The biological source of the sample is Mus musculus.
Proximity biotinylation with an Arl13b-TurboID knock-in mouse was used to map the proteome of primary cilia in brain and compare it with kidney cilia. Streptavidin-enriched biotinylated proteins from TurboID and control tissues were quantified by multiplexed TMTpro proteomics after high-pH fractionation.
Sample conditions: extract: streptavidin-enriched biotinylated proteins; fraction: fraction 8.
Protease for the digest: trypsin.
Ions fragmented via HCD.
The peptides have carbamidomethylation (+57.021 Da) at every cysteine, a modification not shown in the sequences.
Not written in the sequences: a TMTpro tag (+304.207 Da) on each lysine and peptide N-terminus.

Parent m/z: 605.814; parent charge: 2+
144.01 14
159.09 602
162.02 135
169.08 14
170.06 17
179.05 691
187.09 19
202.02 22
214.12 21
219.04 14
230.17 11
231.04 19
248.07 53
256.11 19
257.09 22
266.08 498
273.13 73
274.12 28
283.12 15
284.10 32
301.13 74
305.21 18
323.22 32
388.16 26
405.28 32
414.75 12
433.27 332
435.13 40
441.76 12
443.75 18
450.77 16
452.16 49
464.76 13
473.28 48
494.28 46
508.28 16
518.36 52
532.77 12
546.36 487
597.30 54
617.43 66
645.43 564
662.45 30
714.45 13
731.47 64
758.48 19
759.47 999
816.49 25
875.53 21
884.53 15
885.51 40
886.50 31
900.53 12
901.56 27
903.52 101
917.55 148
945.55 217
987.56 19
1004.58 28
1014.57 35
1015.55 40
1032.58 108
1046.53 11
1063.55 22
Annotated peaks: y_1 +C at 179.05 | y_2 +S at 266.08 | y_3 +W at 452.16 | b_1 +Q at 433.27 | b_2 +L at 546.36 | b_3 +V at 645.43 | b_4 +N at 759.47 | b_5 +W at 945.55 | b_6 +S at 1032.58 | y_2-H2O at 248.07 | b_6-H2O at 1014.57 | b_6-NH3 at 1015.55 | a_1 at 405.28 | a_2 at 518.36 | a_3 at 617.43 | a_4 at 731.47 | a_5 at 917.55 | a_6 at 1004.58 | precursor-NH3(2+) at 597.30 | internal VN at 214.12 | internal WS-H2O at 256.11 | internal NW-CO at 273.13 | internal WS at 274.12 | internal NW at 301.13 | internal NWS at 388.16 | immonium W at 159.09 | tag ion at 305.21
Peptide matches:
- QLVNWSC (confident, 99%)
PTMs: only the fixed ones
Formula: C47[13C]7H84N12[15N]2O15S
Theoretical neutral mass: 1209.6137 Da
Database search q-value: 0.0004
From protein: Valine--tRNA ligase, mitochondrial (Vars2, Q3U2A8)
Location: 275-281
Organism: Mus musculus
Measured neutral mass: 1209.613 Da
Specificity: one end was not made by the enzyme